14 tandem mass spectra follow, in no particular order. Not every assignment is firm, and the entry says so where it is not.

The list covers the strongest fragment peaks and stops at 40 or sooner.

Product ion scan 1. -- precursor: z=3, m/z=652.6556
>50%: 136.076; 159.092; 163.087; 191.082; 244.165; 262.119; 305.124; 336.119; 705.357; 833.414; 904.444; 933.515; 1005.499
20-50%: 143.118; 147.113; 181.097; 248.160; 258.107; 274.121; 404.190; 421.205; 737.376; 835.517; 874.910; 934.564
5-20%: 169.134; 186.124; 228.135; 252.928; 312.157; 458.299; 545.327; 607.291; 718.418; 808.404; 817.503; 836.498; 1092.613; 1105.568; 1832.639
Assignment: (+43.01)-FNVYGDIVTAQC(+57.02)SPITK, 90%
Precursor mass error: -0.5 ppm
Backbone bonds with an ion: 11 of 16
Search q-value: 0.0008
Protein match: FAS1 domain-containing protein (NEMVEDRAFT_v1g170371, A7SGF7)
Measured neutral mass: 1954.945 Da
Residues the ladder does not order: Y4-V8, P14-I15
Annotated peaks: imm Y at 136.076 | y1 at 147.113 | a1 at 163.087 | b1 at 191.082 | y2 at 248.160 | b2 at 305.124 | internal YGD at 336.119 | b3 at 404.190 | y4 at 458.299 | y5 at 545.327 | y6 at 705.357 | y7 at 833.414 | y8 at 904.444 | y9 at 1005.499

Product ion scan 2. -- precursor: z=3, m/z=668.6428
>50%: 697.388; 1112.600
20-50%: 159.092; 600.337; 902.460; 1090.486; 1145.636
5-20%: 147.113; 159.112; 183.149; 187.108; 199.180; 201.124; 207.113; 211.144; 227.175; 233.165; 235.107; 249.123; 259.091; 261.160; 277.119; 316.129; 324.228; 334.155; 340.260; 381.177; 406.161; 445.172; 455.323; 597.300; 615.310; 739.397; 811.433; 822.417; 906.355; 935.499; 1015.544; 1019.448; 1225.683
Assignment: SDGDFWWEGLNPPADGIK, 90%
Precursor mass error: +0.2 ppm
Backbone bonds with an ion: 5 of 17
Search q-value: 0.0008
Protein match: phosphoenolpyruvate carboxykinase (GTP) (NEMVEDRAFT_v1g166171, A7S417)
Measured neutral mass: 2002.907 Da
Residues the ladder does not order: S1-L10, P13-D15, G16-I17
Annotated peaks: y1 at 147.113 | imm W at 159.092 | y3^2 at 159.112 | internal PPAD at 381.177 | y6 at 600.337 | y7 at 697.388 | y8 at 811.433

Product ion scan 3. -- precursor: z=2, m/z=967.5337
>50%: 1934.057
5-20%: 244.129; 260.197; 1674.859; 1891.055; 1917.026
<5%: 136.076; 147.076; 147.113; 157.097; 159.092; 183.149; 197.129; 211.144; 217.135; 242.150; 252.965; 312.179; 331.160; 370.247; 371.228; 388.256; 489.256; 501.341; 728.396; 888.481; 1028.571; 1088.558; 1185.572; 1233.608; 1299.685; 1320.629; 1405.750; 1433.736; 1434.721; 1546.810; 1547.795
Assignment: (+43.01)-VFTVLREESESILQLK, 35%
Measured neutral mass: 1933.053 Da
Annotated peaks: y1 at 147.113 | y2 at 260.197 | y3-H2O at 370.247 | y3-NH3 at 371.228 | y3 at 388.256 | y4 at 501.341 | b7 at 888.481 | y9-H2O at 1028.571 | b10 at 1233.608 | b11 at 1320.629 | b12 at 1433.736 | b13 at 1546.810 | b14 at 1674.859 | p at 1934.057

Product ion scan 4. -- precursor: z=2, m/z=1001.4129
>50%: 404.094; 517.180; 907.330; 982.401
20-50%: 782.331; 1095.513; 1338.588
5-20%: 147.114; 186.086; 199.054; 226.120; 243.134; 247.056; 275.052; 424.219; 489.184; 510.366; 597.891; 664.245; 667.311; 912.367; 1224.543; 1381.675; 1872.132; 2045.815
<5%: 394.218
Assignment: C(+39.99)MELFNEIAEDQDNYK, 75%
Measured neutral mass: 2000.811 Da
Annotated peaks: y1 at 147.114 | internal EL at 243.134 | a2 at 247.056 | b2 at 275.052 | b3 at 404.094 | y3 at 424.219 | a4 at 489.184 | b4 at 517.180 | b5 at 664.245 | y5 at 667.311 | y6 at 782.331 | b7 at 907.330 | y8 at 982.401 | y9 at 1095.513 | y10 at 1224.543 | y11 at 1338.588

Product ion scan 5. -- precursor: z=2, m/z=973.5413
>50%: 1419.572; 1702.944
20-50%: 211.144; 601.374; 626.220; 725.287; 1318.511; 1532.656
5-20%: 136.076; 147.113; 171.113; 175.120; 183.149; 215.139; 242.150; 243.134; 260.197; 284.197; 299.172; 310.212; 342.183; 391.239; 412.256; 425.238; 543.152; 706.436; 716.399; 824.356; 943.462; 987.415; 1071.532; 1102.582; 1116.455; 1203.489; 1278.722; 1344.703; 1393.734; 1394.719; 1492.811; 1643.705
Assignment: LEPLVDSTFVKDPIMIK via the M+1 peak, 99%
Backbone bonds with an ion: 9 of 16
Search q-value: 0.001
Protein match: Phospholipase DDHD2 (NEMVEDRAFT_v1g117655, A7SGQ9)
Measured neutral mass: 1945.068 Da (M+1 peak)
Residues the ladder does not order: L1-E2, P3-L4, S7-K11, P13-I14
Annotated peaks: y1 at 147.113 | a2 at 215.139 | b2 at 243.134 | y2 at 260.197 | internal PLV at 310.212 | internal PIM at 342.183 | y3 at 391.239 | internal PLVD at 425.238 | y5 at 601.374 | y6 at 716.399 | y11 at 1278.722 | b12 at 1344.703 | y12 at 1393.734 | y13 at 1492.811 | y15 at 1702.944

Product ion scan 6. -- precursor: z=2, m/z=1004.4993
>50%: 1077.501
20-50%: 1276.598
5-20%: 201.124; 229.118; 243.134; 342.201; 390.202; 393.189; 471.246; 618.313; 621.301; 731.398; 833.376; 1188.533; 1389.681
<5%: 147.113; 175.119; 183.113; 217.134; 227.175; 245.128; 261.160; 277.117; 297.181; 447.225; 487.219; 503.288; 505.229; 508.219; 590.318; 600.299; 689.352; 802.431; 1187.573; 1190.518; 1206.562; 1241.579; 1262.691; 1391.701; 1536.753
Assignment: DILEFLAQPFPDIDMSR via the M+1 peak, 99%
Backbone bonds with an ion: 12 of 16
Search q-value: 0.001
Protein match: Laminin subunit beta-1 (NEMVEDRAFT_v1g187372, A7S9X8)
Measured neutral mass: 2006.984 Da (M+1 peak)
Residues the ladder does not order: D1-I2, P9-F10, P11-D12, M15-S16
Annotated peaks: y1 at 175.119 | a2 at 201.124 | internal PF-CO at 217.134 | internal IL at 227.175 | b2 at 229.118 | internal LE at 243.134 | internal PF at 245.128 | internal FL at 261.160 | internal EF at 277.117 | b3 at 342.201 | internal LEF at 390.202 | y3 at 393.189 | b4 at 471.246 | internal ILEF at 503.288 | y4 at 508.219 | a5 at 590.318 | b5-H2O at 600.299 | b5 at 618.313 | y5 at 621.301 | b6 at 731.398 | b7 at 802.431 | y7 at 833.376 | y9 at 1077.501 | y10-NH3 at 1188.533 | y11 at 1276.598 | y12 at 1389.681 | y13 at 1536.753

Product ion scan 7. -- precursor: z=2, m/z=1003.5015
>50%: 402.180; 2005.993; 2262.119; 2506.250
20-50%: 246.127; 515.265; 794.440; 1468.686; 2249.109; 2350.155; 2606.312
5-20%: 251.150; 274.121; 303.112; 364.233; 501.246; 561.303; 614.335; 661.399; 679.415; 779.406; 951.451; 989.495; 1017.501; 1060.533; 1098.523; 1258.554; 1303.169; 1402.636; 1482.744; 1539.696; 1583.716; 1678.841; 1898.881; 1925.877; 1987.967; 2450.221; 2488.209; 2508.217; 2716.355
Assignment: (+43.01)-VISSMEQKAPEEMAALTK, 35%
Measured neutral mass: 2004.988 Da
Annotated peaks: y9 at 989.495 | b9 at 1017.501 | y10 at 1060.533 | p at 2005.993

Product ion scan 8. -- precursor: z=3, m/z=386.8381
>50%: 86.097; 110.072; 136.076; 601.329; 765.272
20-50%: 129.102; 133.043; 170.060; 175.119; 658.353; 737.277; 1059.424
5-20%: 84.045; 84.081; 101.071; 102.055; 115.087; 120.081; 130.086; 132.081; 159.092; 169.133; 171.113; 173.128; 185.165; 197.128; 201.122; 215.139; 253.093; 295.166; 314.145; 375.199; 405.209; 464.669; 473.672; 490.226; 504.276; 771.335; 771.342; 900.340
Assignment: VGAC(+57.02)HDSHYL, 45%
Measured neutral mass: 1157.492 Da
Annotated peaks: imm L/I at 86.097 | imm H at 110.072 | a2 at 129.102 | imm C(cam) at 133.043 | imm Y at 136.076 | y2 at 295.166 | y6 at 771.342 | y9 at 1059.424

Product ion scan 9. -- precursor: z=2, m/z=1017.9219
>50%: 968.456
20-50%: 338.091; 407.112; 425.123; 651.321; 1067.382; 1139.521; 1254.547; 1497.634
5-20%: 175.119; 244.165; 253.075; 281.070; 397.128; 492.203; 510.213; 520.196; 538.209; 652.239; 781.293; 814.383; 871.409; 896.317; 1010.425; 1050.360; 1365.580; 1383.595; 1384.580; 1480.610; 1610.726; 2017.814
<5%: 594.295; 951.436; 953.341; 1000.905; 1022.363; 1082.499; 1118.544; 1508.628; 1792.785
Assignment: C(+39.99)HGSINEDGNPGYGGSQFR, 75%
Measured neutral mass: 2033.829 Da
Annotated peaks: y1 at 175.119 | a2 at 253.075 | b2 at 281.070 | b3 at 338.091 | a4 at 397.128 | b4-H2O at 407.112 | b4 at 425.123 | a5 at 510.213 | b5-H2O at 520.196 | b5 at 538.209 | y5 at 594.295 | y6 at 651.321 | b7 at 781.293 | y7 at 814.383 | y8 at 871.409 | b8 at 896.317 | y9-NH3 at 951.436 | b9 at 953.341 | y9 at 968.456 | b10-NH3 at 1050.360 | b10 at 1067.382 | y10 at 1082.499 | y11 at 1139.521 | y12 at 1254.547 | y13-H2O at 1365.580 | y13 at 1383.595 | y14-NH3 at 1480.610 | y14 at 1497.634 | y15 at 1610.726

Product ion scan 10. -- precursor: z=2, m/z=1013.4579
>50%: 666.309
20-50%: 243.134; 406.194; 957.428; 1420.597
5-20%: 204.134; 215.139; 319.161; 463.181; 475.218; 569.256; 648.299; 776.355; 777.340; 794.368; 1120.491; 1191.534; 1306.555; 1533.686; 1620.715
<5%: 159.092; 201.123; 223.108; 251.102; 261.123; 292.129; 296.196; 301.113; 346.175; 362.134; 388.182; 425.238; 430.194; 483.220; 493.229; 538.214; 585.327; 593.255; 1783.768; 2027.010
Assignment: LEYSLNDAYYQPYSDGK, 75%
Measured neutral mass: 2024.901 Da
Annotated peaks: internal SL at 201.123 | y2 at 204.134 | a2 at 215.139 | internal YS-CO at 223.108 | b2 at 243.134 | internal YS at 251.102 | internal PY at 261.123 | internal YQ at 292.129 | internal NDA at 301.113 | y3 at 319.161 | b3-H2O at 388.182 | b3 at 406.194 | internal SLND at 430.194 | internal PYSD at 463.181 | b4-H2O at 475.218 | b4 at 493.229 | y5 at 569.256 | y6-H2O at 648.299 | y6 at 666.309 | y7-H2O at 776.355 | y7-NH3 at 777.340 | y7 at 794.368 | y8 at 957.428 | y9 at 1120.491 | y10 at 1191.534 | y11 at 1306.555 | y12 at 1420.597 | y13 at 1533.686 | b13 at 1620.715 | y15 at 1783.768

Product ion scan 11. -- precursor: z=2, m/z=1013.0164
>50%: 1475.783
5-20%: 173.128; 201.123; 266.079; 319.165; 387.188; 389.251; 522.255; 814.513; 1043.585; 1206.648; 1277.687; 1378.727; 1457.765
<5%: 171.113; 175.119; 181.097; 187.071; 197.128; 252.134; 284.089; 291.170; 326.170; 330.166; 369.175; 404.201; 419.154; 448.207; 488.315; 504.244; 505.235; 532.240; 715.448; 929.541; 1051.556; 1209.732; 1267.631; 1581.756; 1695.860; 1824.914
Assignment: LTEVGQESEYC(+57.02)INQLLK via the M+1 peak, 60%
Measured neutral mass: 2024.018 Da (M+1 peak)
Annotated peaks: b2-H2O at 197.128 | b3-H2O at 326.170 | y8 at 1051.556 | y10 at 1267.631 | y13 at 1581.756

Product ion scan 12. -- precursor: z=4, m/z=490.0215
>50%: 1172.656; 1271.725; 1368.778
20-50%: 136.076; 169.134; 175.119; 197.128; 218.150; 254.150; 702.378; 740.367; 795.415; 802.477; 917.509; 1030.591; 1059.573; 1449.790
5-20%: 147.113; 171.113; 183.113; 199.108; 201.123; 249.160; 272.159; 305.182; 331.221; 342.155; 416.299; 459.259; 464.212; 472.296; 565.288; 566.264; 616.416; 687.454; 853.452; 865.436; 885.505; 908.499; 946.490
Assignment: NKPEINEVLDDASIIKR via the M+3 peak, 85%
Backbone bonds with an ion: 7 of 16
Protein match: Centromere-associated protein E (NEMVEDRAFT_v1g194682, A7SY31)
Measured neutral mass: 1956.057 Da (M+3 peak)
Residues the ladder does not order: N1-V8, S13-I14, I15-K16
Annotated peaks: y1 at 175.119 | internal ASI-H2O at 254.150 | internal ASI at 272.159 | y3 at 416.299 | y8^2 at 459.259 | y5 at 616.416 | y6 at 687.454 | y7 at 802.477 | y8 at 917.509 | y9 at 1030.591

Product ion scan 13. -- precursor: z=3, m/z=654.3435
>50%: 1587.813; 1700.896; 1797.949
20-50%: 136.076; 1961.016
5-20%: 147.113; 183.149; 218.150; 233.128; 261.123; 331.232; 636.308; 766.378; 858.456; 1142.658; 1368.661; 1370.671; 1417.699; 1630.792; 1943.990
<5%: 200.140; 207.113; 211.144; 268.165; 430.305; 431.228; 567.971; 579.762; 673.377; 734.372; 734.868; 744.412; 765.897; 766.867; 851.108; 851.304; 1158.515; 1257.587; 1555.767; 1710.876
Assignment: YPLGLC(+57.02)DAIRNEEVLAK, 99%
Precursor mass error: -0.1 ppm
Backbone bonds with an ion: 10 of 16
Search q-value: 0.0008
Measured neutral mass: 1960.009 Da
Residues the ladder does not order: C6-D7, A8-E13
Annotated peaks: imm Y at 136.076 | y1 at 147.113 | internal PL-CO at 183.149 | y2-H2O at 200.140 | internal PL at 211.144 | y2 at 218.150 | a2 at 233.128 | b2 at 261.123 | internal PLG at 268.165 | y3 at 331.232 | y4 at 430.305 | b4 at 431.228 | y13^2 at 765.897 | y10 at 1142.658 | y12 at 1417.699 | y14 at 1587.813 | b14 at 1630.792 | y15 at 1700.896 | y16 at 1797.949 | p at 1961.016

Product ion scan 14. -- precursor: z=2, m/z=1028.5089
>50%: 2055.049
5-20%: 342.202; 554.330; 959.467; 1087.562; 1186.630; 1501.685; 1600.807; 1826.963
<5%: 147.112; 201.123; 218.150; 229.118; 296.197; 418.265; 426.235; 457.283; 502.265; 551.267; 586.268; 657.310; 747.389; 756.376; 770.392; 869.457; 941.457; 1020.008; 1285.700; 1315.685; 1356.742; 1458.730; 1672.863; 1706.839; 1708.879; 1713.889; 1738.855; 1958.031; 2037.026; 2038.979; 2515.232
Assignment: SMEIPRPMEGLMEPPGVGK via the M+1 peak, 55%
Measured neutral mass: 2055.003 Da (M+1 peak)
Annotated peaks: y1 at 147.112 | y5 at 457.283 | y6 at 554.330 | b13 at 1501.685

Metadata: Sampled organism(s): Nematostella vectensis. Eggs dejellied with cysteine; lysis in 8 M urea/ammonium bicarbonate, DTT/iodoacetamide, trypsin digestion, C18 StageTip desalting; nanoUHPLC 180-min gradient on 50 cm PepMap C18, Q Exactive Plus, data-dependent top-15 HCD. Proteins were digested with trypsin. Fragment m/z values are singly charged equivalents where a charge could be assigned, and as recorded otherwise.